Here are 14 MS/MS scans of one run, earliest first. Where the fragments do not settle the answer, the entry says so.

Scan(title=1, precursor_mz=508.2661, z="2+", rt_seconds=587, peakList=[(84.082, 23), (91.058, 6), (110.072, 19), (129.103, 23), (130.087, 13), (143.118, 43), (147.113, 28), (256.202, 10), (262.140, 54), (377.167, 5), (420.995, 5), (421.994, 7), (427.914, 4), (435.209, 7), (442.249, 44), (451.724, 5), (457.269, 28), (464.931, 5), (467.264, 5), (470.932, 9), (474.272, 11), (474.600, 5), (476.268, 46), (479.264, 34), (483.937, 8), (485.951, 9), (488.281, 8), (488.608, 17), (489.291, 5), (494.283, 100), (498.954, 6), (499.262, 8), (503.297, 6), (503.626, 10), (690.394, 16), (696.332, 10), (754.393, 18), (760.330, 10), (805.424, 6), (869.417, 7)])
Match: LK[Methyl]HM[Oxidation]VDDK
Confidence: 85%
Chemical formula: C43H74N12O14S
Mass error: +0.8 ppm
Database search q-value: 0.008
Annotation: 84.082 = immonium K-NH3; 110.072 = immonium H; 129.103 = y1-H2O; 130.087 = y1-NH3; 147.113 = y1; 256.202 = b2; 262.140 = y2; 377.167 = y3; 435.209 = b7++; 451.724 = y7++; 476.268 = p-CH4SO++; 499.262 = p-H2O++; 690.394 = b6-CH4SO; 696.332 = y6-CH4SO; 754.393 = b6; 760.330 = y6; 805.424 = b7-CH4SO; 869.417 = b7

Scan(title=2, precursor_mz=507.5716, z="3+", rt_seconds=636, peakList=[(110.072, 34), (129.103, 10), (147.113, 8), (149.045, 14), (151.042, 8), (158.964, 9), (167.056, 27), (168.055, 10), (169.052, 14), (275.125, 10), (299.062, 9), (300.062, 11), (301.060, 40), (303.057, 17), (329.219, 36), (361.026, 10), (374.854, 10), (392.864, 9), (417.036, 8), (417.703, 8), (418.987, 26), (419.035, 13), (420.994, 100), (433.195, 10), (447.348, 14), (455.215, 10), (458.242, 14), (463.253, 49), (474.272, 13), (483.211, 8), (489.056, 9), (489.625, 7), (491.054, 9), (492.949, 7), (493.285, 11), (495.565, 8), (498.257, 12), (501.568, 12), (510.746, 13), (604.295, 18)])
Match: EPHHPAQTGHVSHS
Confidence: 60%
Annotation: 110.072 = immonium H; 417.703 = y8-H2O++; 483.211 = b4-H2O; 501.568 = p-H2O+++; 510.746 = y10++

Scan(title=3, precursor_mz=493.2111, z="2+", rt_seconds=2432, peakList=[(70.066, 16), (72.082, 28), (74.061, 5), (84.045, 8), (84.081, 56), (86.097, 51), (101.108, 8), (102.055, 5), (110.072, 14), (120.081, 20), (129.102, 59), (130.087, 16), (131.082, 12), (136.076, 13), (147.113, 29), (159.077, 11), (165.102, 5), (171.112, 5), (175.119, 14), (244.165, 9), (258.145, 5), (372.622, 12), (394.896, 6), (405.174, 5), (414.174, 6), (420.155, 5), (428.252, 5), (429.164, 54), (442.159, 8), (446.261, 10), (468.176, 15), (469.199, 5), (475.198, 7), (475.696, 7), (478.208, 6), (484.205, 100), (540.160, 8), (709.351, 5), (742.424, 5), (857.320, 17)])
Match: SAVEDEGLK + a calcium ion in place of two protons (+37.947 Da) (site open)
Confidence: 90%
Annotation: 72.082 = immonium V; 84.045 = immonium E-H2O; 84.081 = immonium K-NH3; 86.097 = immonium L/I; 101.108 = immonium K; 102.055 = immonium E; 129.102 = y1-H2O; 130.087 = y1-NH3; 131.082 = a2; 147.113 = y1; 159.077 = b2; 171.112 = AV internal; 258.145 = b3; 405.174 = y7-H2O++; 414.174 = y7++; 428.252 = y4-H2O; 446.261 = y4; 484.205 = p-H2O++; 540.160 = b5

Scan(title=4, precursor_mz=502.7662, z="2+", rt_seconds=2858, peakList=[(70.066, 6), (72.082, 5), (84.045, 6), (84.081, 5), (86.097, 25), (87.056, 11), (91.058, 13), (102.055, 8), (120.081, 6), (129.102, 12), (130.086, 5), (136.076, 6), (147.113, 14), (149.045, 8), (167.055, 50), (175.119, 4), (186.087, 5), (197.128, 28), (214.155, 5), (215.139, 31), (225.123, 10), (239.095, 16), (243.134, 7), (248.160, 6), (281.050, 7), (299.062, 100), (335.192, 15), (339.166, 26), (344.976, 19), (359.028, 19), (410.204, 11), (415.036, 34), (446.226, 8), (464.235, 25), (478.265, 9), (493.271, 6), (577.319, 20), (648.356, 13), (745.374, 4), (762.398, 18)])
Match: Q[Deamidated]LNAIESTK
Confidence: 99%
Chemical formula: C42H73N11O17
Mass error: -0.7 ppm
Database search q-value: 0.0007
Annotation: 84.045 = immonium E-H2O; 84.081 = immonium K-NH3; 86.097 = immonium L/I; 87.056 = immonium N; 102.055 = a1; 129.102 = y1-H2O; 130.086 = y1-NH3; 147.113 = y1; 215.139 = a2; 225.123 = b2-H2O; 243.134 = b2; 248.160 = y2; 335.192 = y3; 339.166 = b3-H2O; 410.204 = b4-H2O; 446.226 = y4-H2O; 464.235 = y4; 577.319 = y5; 648.356 = y6; 745.374 = y7-NH3; 762.398 = y7

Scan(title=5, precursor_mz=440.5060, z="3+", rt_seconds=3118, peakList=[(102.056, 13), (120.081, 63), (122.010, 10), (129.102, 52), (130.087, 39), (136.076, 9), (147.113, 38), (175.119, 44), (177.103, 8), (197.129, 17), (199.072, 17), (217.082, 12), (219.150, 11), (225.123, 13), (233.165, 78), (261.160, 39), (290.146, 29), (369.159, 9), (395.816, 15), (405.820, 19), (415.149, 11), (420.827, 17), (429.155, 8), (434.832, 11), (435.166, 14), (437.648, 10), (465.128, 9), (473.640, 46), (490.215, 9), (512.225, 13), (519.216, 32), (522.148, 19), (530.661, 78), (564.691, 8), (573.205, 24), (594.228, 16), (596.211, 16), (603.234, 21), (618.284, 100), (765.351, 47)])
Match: NSC[Methylthio]VQQSDNLK plus a calcium ion in place of two protons (+37.947 Da), site not determined
Confidence: 40%
Annotation: 129.102 = y1-H2O; 130.087 = y1-NH3; 147.113 = y1; 434.832 = p-NH3+++; 435.166 = p-NH3+++ 13C; 594.228 = y10-H2O++; 603.234 = y10++

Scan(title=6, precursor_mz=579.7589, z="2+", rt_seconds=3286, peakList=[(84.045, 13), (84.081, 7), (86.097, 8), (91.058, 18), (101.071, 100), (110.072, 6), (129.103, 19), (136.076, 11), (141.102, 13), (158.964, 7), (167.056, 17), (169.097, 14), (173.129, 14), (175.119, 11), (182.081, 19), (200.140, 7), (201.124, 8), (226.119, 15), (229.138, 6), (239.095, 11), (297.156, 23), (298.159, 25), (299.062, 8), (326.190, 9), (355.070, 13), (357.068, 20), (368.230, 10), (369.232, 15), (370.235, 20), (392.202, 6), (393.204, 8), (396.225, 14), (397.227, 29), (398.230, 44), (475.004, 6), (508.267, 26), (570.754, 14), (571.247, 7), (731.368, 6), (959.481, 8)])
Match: unknown

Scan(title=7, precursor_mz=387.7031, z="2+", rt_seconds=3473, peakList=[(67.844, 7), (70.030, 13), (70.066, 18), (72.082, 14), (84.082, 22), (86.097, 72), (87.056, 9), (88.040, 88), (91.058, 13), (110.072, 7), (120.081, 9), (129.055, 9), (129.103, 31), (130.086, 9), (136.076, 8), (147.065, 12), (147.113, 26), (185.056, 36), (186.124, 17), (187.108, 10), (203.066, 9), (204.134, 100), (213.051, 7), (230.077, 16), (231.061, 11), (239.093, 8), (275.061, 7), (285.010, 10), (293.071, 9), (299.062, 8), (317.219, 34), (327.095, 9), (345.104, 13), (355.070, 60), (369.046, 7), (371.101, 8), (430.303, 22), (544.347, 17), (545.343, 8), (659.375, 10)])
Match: DN[Deamidated]NLLGK
Confidence: 80%
Next best: DNN[Deamidated]LLGK (prob. 15%)
The fragments leave the site open.
Annotation (top candidate): 84.082 = immonium K-NH3; 86.097 = immonium L/I; 87.056 = immonium N; 88.040 = a1; 129.103 = y1-H2O; 130.086 = y1-NH3; 147.113 = y1; 186.124 = y2-H2O; 187.108 = y2-NH3; 203.066 = a2; 204.134 = y2; 213.051 = b2-H2O; 230.077 = N[Deamidated]N internal; 231.061 = b2; 317.219 = y3; 327.095 = b3-H2O; 345.104 = b3; 430.303 = y4; 544.347 = y5; 659.375 = y6

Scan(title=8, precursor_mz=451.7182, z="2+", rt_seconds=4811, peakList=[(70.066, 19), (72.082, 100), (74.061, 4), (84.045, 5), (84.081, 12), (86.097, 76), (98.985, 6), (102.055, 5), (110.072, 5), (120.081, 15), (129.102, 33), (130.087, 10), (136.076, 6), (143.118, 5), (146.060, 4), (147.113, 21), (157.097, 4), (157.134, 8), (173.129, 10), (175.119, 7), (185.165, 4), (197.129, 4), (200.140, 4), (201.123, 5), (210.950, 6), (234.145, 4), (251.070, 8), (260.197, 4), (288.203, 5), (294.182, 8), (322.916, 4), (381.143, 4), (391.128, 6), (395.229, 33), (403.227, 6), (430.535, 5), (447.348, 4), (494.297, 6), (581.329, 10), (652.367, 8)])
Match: VC[Trioxidation]ASVTFK
Confidence: 90%
Chemical formula: C38H63N9O14S
Mass error: +0.4 ppm
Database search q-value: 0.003
Annotation: 72.082 = immonium V; 74.061 = immonium T; 84.081 = immonium K-NH3; 120.081 = immonium F; 129.102 = y1-H2O; 130.087 = y1-NH3; 147.113 = y1; 173.129 = VT-CO internal; 201.123 = VT internal; 251.070 = b2; 294.182 = y2; 391.128 = b4-H2O; 395.229 = y3; 494.297 = y4; 581.329 = y5; 652.367 = y6

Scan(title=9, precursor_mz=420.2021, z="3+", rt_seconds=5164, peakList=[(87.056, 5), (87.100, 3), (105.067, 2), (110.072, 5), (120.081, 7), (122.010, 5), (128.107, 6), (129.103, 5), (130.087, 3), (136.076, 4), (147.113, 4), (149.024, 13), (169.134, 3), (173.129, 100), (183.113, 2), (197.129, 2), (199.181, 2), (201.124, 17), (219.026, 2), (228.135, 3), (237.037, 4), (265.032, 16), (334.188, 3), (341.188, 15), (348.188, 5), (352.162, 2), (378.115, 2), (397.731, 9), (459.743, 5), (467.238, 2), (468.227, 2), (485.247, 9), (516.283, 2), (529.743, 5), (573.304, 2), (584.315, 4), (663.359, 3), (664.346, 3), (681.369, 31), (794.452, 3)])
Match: SIC[Methylthio]DLPVHSNK
Confidence: 99%
Chemical formula: C52H87N15O17S2
Mass error: -0.1 ppm
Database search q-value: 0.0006
Annotation: 87.056 = immonium N; 110.072 = immonium H; 129.103 = y1-H2O; 130.087 = y1-NH3; 147.113 = y1; 169.134 = PV-CO internal; 173.129 = a2; 183.113 = b2-H2O; 197.129 = PV internal; 201.124 = b2; 237.037 = C[Methylthio]D-CO internal; 265.032 = C[Methylthio]D internal; 334.188 = PVH internal; 341.188 = y6++; 348.188 = y3; 378.115 = IC[Methylthio]D internal; 397.731 = y7++; 467.238 = y4-H2O; 485.247 = y4; 529.743 = y9++; 584.315 = y5; 663.359 = y6-H2O; 664.346 = y6-NH3; 681.369 = y6; 794.452 = y7

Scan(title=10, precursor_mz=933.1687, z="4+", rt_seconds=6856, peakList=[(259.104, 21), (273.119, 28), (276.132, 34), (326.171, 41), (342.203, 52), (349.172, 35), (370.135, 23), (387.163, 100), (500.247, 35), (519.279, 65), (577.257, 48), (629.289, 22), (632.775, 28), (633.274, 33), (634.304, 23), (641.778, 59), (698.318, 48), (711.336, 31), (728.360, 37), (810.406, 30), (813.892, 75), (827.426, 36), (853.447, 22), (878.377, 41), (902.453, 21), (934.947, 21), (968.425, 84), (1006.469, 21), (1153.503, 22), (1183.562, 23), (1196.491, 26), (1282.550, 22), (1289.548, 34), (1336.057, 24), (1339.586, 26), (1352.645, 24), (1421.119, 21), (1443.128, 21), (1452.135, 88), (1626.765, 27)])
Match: NSGQIEVVPEVSVSSSHSSVSSC[Trioxidation]LEM[Oxidation]KDEDGLDSK
Confidence: 35%
Annotation: 259.104 = b3; 273.119 = SGQ internal; 326.171 = VPE internal; 342.203 = IEV internal; 349.172 = y3; 370.135 = b4-NH3; 387.163 = b4; 500.247 = b5; 519.279 = y5; 577.257 = y10++; 629.289 = b6; 632.775 = y11-H2O++; 633.274 = y11-H2O++ 13C; 634.304 = y6; 641.778 = y11++; 698.318 = y12++; 711.336 = b7-NH3; 728.360 = b7; 810.406 = b8-NH3; 827.426 = b8; 878.377 = y8; 968.425 = y27+++; 1006.469 = y9; 1153.503 = y10; 1196.491 = y22++; 1282.550 = y11; 1289.548 = y24++; 1443.128 = y27-H2O++; 1452.135 = y27++

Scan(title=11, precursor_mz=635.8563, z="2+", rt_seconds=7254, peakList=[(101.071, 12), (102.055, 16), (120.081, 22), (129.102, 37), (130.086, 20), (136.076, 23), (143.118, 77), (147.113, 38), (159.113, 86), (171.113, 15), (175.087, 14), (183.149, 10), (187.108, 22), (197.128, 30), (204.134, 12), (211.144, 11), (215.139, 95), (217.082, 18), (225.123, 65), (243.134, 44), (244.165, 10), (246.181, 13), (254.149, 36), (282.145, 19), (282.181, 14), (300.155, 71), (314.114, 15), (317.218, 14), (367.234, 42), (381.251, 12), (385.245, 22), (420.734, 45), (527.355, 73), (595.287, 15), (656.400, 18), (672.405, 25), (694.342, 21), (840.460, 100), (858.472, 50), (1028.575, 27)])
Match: ELGIW[Oxidation]EPLAVK
Confidence: 75%
Annotation: 102.055 = a1; 129.102 = y1-H2O; 130.086 = y1-NH3; 143.118 = LG-CO internal; 147.113 = y1; 171.113 = LG internal; 183.149 = PL-CO internal; 211.144 = PL internal; 215.139 = a2; 225.123 = b2-H2O; 243.134 = b2; 246.181 = y2; 282.145 = b3-H2O; 282.181 = PLA internal; 300.155 = b3; 317.218 = y3; 381.251 = PLAV internal; 420.734 = y7-H2O++; 527.355 = y5; 656.400 = y6; 840.460 = y7-H2O; 858.472 = y7; 1028.575 = y9

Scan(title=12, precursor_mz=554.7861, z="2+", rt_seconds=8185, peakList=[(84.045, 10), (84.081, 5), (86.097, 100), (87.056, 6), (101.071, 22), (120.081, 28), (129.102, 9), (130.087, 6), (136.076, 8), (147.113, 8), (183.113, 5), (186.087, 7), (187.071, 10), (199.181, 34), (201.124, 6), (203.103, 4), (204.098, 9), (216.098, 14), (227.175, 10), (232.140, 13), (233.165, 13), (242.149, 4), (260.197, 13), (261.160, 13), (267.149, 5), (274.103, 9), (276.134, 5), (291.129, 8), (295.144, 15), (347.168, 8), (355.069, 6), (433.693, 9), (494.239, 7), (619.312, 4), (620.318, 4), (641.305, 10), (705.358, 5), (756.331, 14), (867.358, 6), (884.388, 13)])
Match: TTNFAGILSQG
Confidence: 80%
Annotation: 84.045 = immonium Q-NH3; 86.097 = immonium L/I; 87.056 = immonium N; 101.071 = immonium Q; 120.081 = immonium F; 186.087 = y2-H2O; 187.071 = y2-NH3; 203.103 = b2; 204.098 = y2; 242.149 = AGI internal; 274.103 = y3-NH3; 276.134 = FAG internal; 291.129 = y3; 705.358 = b7

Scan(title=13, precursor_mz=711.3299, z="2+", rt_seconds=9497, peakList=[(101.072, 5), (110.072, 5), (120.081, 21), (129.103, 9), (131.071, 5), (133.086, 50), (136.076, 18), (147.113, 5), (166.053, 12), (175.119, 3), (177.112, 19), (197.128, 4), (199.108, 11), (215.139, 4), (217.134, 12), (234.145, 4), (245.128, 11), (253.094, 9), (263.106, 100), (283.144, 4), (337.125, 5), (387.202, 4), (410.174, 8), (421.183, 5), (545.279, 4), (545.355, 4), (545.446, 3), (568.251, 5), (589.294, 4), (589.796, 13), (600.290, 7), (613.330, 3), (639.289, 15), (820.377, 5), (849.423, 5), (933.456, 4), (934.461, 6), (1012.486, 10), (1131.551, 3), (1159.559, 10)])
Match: DHPAFAPLYFPM[Oxidation]
Confidence: 99%
Chemical formula: C69H92N14O17S
Mass error: -2.3 ppm
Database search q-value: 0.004
Annotation: 110.072 = immonium H; 120.081 = immonium F; 136.076 = immonium Y; 166.053 = y1; 199.108 = y2-CH4SO; 217.134 = FP-CO internal; 245.128 = FP internal; 253.094 = b2; 263.106 = y2; 387.202 = PAFA internal; 410.174 = y3; 421.183 = b4; 568.251 = b5; 639.289 = b6; 849.423 = b8; 1012.486 = b9; 1159.559 = b10

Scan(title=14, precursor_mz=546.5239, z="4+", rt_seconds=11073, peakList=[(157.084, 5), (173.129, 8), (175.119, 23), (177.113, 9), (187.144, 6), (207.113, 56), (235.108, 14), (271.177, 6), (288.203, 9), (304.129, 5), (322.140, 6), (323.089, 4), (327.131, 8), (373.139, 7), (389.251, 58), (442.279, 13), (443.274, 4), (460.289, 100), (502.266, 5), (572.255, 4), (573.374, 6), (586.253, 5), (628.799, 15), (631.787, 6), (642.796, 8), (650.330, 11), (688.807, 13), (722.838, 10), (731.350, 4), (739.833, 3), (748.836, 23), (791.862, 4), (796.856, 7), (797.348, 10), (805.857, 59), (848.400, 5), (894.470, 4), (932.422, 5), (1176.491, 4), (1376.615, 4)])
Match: SFSLDEPPLFIPDNIATIR, carrying a calcium ion in place of two protons (+37.947 Da) at an undetermined site
Confidence: 40%
Annotation: 175.119 = y1; 207.113 = a2; 235.108 = b2; 271.177 = y2-NH3; 288.203 = y2; 304.129 = b3-H2O; 322.140 = b3; 327.131 = PDN internal; 389.251 = y3; 442.279 = y4-H2O; 460.289 = y4; 573.374 = y5

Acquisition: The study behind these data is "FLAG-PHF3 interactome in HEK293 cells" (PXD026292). Origin (species): Homo sapiens. Sample conditions: strain: HEK293T; material: cells (anti-FLAG immunoprecipitate); time: 48 h after transfection. Digestion enzyme: trypsin. Note that the data were acquired on Q Exactive with HCD fragmentation.